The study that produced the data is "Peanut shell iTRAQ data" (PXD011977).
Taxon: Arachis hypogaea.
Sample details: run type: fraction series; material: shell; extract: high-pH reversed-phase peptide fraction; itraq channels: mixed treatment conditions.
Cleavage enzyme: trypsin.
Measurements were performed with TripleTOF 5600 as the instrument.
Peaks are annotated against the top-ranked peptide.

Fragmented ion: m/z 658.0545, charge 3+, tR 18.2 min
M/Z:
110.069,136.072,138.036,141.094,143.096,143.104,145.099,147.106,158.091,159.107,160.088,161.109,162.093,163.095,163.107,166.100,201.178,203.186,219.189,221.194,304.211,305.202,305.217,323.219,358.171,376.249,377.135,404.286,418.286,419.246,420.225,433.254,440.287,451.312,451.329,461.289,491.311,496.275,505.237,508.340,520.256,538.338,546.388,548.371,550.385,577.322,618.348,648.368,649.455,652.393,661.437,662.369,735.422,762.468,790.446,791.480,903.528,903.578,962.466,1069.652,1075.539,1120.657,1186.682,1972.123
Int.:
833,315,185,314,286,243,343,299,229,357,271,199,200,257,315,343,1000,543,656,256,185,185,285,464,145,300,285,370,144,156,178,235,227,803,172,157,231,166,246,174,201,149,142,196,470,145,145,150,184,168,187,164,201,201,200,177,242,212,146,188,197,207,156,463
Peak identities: y1 +K[+304.2054] 451.312, y2 +V 550.385, y3 +V 649.455, y7 1069.652, b1 +[+304.2054]-V 404.286, b5 790.446, b6 +L 903.528, b9 +PEG 1186.682, b10^2 +H 662.369, a3 546.388, a5 762.468, precursor-NH3^3 652.393, imm H 110.069
Peptide matches:
* [+304.2054]-VGLSELPEGHVVK[+304.2054]: 0.98
Modified residues: an iTRAQ 8-plex tag on the N-terminus and an iTRAQ 8-plex tag on K13
Precursor mass error: -10.0 ppm
Bonds covered: 7 of 12
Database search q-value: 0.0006
Precursor neutral mass: 1971.142 Da